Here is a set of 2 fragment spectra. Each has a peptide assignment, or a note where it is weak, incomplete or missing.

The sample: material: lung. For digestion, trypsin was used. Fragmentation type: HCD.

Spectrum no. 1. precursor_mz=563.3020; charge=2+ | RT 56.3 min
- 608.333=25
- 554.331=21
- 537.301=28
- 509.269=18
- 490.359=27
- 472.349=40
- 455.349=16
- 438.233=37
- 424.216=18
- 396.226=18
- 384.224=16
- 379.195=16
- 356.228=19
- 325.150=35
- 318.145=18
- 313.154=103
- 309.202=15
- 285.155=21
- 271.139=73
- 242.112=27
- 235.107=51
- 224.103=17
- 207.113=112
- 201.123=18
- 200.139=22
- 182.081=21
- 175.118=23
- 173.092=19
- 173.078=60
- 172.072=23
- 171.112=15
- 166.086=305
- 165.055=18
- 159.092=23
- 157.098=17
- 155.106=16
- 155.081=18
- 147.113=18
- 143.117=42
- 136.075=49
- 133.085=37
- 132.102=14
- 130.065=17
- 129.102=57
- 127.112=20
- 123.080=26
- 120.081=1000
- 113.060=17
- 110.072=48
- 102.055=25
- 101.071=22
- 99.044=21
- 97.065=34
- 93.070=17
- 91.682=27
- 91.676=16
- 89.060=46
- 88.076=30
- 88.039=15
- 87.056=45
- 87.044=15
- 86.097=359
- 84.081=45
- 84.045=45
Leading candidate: VGNLGLATSFF, high, 98%
Modifications: none | Stretches of unproven order: V1-G2, G5-L6, A7-S9
Fragment assignments:
- 608.333=25 <b7-NH3>
- 554.331=21 <b6>
- 537.301=28 <b6-NH3>
- 509.269=18 <?>
- 490.359=27 <?>
- 472.349=40 <?>
- 455.349=16 <?>
- 438.233=37 <?>
- 424.216=18 <b5-NH3>
- 396.226=18 <?>
- 384.224=16 <b4>
- 379.195=16 <?>
- 356.228=19 <a4>
- 325.150=35 <?>
- 318.145=18 <?>
- 313.154=103 <y2>
- 309.202=15 <?>
- 285.155=21 <internal GNL>
- 271.139=73 <b3>
- 242.112=27 <?>
- 235.107=51 <internal SF>
- 224.103=17 <?>
- 207.113=112 <internal SF-CO>
- 201.123=18 <?>
- 200.139=22 <?>
- 182.081=21 <?>
- 175.118=23 <?>
- 173.092=19 <internal AT>
- 173.078=60 <?>
- 172.072=23 <internal GN>
- 171.112=15 <internal LG>
- 166.086=305 <y1>
- 165.055=18 <?>
- 159.092=23 <?>
- 157.098=17 <b2>
- 155.106=16 <?>
- 155.081=18 <internal AT-H2O>
- 147.113=18 <?>
- 143.117=42 <internal LG-CO>
- 136.075=49 <?>
- 133.085=37 <?>
- 132.102=14 <?>
- 130.065=17 <?>
- 129.102=57 <a2>
- 127.112=20 <?>
- 123.080=26 <?>
- 120.081=1000 <immonium F>
- 113.060=17 <?>
- 110.072=48 <?>
- 102.055=25 <?>
- 101.071=22 <?>
- 99.044=21 <?>
- 97.065=34 <?>
- 93.070=17 <?>
- 91.682=27 <?>
- 91.676=16 <?>
- 89.060=46 <?>
- 88.076=30 <?>
- 88.039=15 <?>
- 87.056=45 <immonium N>
- 87.044=15 <?>
- 86.097=359 <immonium L/I>
- 84.081=45 <?>
- 84.045=45 <?>

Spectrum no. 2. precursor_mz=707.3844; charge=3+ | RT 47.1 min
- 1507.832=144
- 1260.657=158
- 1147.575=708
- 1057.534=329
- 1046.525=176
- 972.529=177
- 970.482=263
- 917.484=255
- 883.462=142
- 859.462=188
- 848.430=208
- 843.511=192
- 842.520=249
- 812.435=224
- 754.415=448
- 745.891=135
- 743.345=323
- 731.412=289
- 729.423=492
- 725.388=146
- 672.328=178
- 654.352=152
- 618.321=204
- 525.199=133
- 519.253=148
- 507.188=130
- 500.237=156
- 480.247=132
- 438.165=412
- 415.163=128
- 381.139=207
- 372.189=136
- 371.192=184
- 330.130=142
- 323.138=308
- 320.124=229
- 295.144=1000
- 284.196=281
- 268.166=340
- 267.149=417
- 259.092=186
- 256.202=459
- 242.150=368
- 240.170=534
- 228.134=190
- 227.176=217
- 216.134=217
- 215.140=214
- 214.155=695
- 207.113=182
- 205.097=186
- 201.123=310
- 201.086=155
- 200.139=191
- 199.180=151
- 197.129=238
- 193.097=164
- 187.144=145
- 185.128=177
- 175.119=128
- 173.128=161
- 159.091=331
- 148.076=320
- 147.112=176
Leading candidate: (+57.02)-LAEELPSLTHLNLSGNNLK, very low, 35% / none of these, medium, 65%
Fragment assignments:
- 1507.832=144 <y14>
- 1260.657=158 <?>
- 1147.575=708 <?>
- 1057.534=329 <?>
- 1046.525=176 <?>
- 972.529=177 <?>
- 970.482=263 <?>
- 917.484=255 <?>
- 883.462=142 <?>
- 859.462=188 <y8>
- 848.430=208 <?>
- 843.511=192 <?>
- 842.520=249 <?>
- 812.435=224 <?>
- 754.415=448 <y14++>
- 745.891=135 <?>
- 743.345=323 <?>
- 731.412=289 <?>
- 729.423=492 <?>
- 725.388=146 <?>
- 672.328=178 <?>
- 654.352=152 <?>
- 618.321=204 <?>
- 525.199=133 <?>
- 519.253=148 <?>
- 507.188=130 <?>
- 500.237=156 <b4>
- 480.247=132 <?>
- 438.165=412 <?>
- 415.163=128 <?>
- 381.139=207 <?>
- 372.189=136 <?>
- 371.192=184 <b3>
- 330.130=142 <?>
- 323.138=308 <?>
- 320.124=229 <?>
- 295.144=1000 <?>
- 284.196=281 <?>
- 268.166=340 <?>
- 267.149=417 <?>
- 259.092=186 <?>
- 256.202=459 <?>
- 242.150=368 <b2>
- 240.170=534 <?>
- 228.134=190 <?>
- 227.176=217 <?>
- 216.134=217 <?>
- 215.140=214 <?>
- 214.155=695 <a2>
- 207.113=182 <?>
- 205.097=186 <?>
- 201.123=310 <?>
- 201.086=155 <?>
- 200.139=191 <?>
- 199.180=151 <?>
- 197.129=238 <?>
- 193.097=164 <?>
- 187.144=145 <?>
- 185.128=177 <?>
- 175.119=128 <?>
- 173.128=161 <?>
- 159.091=331 <?>
- 148.076=320 <?>
- 147.112=176 <y1>